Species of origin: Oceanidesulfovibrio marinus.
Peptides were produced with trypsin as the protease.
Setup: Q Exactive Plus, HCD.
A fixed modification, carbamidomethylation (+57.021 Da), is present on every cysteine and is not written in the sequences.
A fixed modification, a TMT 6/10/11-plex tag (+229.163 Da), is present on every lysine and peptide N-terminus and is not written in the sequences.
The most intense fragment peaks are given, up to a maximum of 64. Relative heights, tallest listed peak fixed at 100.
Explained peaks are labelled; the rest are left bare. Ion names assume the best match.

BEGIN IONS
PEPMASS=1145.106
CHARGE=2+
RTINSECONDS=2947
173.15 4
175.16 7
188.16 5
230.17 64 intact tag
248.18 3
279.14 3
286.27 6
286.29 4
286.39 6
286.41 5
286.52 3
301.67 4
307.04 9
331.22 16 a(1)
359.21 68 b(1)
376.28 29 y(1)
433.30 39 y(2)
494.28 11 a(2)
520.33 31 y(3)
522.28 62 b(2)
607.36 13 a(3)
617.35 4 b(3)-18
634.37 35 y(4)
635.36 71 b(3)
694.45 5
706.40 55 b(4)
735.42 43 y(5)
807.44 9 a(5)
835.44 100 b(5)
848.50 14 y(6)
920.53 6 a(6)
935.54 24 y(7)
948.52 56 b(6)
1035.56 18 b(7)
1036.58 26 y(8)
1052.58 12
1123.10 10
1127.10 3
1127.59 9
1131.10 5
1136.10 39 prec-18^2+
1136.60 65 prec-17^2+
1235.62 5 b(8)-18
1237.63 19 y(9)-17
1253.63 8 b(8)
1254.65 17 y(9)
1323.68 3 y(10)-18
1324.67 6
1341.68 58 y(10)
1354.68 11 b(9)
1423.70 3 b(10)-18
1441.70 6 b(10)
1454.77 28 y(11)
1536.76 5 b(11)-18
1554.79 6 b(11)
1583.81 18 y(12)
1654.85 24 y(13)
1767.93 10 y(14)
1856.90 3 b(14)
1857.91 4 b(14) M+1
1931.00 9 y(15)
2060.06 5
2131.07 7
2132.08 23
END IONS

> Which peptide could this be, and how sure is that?
EYLAEISW[Dioxidation]TSLTNSGK - fairly confident

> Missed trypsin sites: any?
No.